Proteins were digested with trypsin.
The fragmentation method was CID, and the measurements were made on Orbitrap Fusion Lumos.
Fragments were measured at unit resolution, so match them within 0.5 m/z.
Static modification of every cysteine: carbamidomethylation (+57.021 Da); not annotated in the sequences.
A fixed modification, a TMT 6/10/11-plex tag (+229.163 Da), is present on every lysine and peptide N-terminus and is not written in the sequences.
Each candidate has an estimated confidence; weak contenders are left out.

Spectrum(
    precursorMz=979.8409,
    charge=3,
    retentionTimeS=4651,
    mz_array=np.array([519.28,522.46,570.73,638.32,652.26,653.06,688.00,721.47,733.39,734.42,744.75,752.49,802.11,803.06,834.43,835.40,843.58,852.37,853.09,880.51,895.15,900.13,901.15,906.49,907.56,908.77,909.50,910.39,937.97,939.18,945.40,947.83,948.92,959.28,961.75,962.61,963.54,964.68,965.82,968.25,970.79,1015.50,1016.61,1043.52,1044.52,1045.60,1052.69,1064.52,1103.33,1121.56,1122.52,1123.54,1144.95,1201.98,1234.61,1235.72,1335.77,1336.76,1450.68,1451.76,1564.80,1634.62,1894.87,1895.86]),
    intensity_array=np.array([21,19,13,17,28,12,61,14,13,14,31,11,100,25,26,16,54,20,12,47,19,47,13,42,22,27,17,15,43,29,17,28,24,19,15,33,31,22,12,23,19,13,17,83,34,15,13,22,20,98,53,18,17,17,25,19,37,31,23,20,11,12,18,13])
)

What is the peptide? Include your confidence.
QSLYGQHPYALDTLGTETTLGSLSR
Match confidence: confident, 99%

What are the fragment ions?
802.11 is b12++ | 1121.56 is y11 | 1043.52 is b7 | 688.00 is b10++ | 843.58 is b13-H2O++ | 1122.52 is y11 isotope | 937.97 is b15++ | 906.49 is b6 | 1335.77 is y13 | 1044.52 is b7 isotope | 1336.76 is y13 isotope | 963.54 is y9 | 744.75 is b11++ | 947.83 is y18++ | 652.26 is b9++ | 834.43 is y8 | 1234.61 is y12 | 1450.68 is y14 | 964.68 is y9 isotope | 907.56 is b6 isotope | 1064.52 is y10 | 519.28 is y5 | 852.37 is b13++ | 1451.76 is y14 isotope | 1103.33 is b18++ | 522.46 is b7++ | 1235.72 is y12 isotope | 1894.87 is y18 | 945.40 is y9-H2O | 1016.61 is y19++ | 835.40 is y8 isotope | 721.47 is b4 | 1015.50 is a7 | 1052.69 is b17++ | 733.39 is y7 | 1895.86 is y18 isotope | 570.73 is b8++

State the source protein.
Processing protease (Synpcc7942_1226, Q31NW3), residues 151 to 175; it is shared, with other genes numbering 2.

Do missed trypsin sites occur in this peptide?
None were missed.

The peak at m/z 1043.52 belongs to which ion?
Peak at m/z 1043.52, assigned b7: the first 7 residues (QSLYGQH), charge 1+.